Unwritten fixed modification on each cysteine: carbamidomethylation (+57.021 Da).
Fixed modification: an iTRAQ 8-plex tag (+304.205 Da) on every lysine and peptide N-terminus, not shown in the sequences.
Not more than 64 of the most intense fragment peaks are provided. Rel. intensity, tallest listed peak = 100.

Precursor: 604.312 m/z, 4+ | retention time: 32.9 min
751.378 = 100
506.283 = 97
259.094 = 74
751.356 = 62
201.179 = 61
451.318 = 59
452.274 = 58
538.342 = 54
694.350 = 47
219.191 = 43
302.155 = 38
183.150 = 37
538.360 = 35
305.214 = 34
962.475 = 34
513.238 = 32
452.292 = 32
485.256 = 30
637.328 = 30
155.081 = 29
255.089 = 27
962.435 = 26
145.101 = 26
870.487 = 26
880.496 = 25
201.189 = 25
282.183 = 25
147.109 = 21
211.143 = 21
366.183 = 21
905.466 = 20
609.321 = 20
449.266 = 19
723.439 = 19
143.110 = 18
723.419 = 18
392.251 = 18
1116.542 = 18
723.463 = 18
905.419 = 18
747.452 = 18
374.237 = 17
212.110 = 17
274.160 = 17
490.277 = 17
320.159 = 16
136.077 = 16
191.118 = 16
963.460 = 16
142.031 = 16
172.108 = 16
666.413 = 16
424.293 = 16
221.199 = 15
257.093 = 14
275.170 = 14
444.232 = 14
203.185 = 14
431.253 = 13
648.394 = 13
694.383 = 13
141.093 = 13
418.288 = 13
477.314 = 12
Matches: {"SGGMGGPGGPGFPLAFGQSK": "99%"}
Modifications: only the fixed ones
Calculated mass: 2413.2674 Da
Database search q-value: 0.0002
Order not fixed by the main ion series: P7-G8, P10-G11, F12-A15
Peaks accounted for: 451.318 -> y1 | 538.342 -> y2 | 666.413 -> y3 | 723.439 -> y4 | 870.487 -> y5 | 392.251 -> b1 | 449.266 -> b2 | 506.283 -> b3 | 637.328 -> b4 | 694.350 -> b5 | 751.378 -> b6 | 905.466 -> b8 | 962.475 -> b9 | 1116.542 -> b11 | 648.394 -> y3-H2O | 880.496 -> y16-H2O 2+ | 431.253 -> b2-H2O | 282.183 -> internal-PLA | 302.155 -> internal-PGF | 366.183 -> internal-PGGPG | 513.238 -> internal-PGGPGF | 305.214 -> cleaved tag

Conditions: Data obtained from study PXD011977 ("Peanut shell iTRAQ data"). Species sampled: Arachis hypogaea. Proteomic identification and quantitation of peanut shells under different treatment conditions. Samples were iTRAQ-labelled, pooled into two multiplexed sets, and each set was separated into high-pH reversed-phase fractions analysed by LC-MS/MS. Peptides were generated by digestion with trypsin. Tandem mass spectra were obtained on TripleTOF 5600.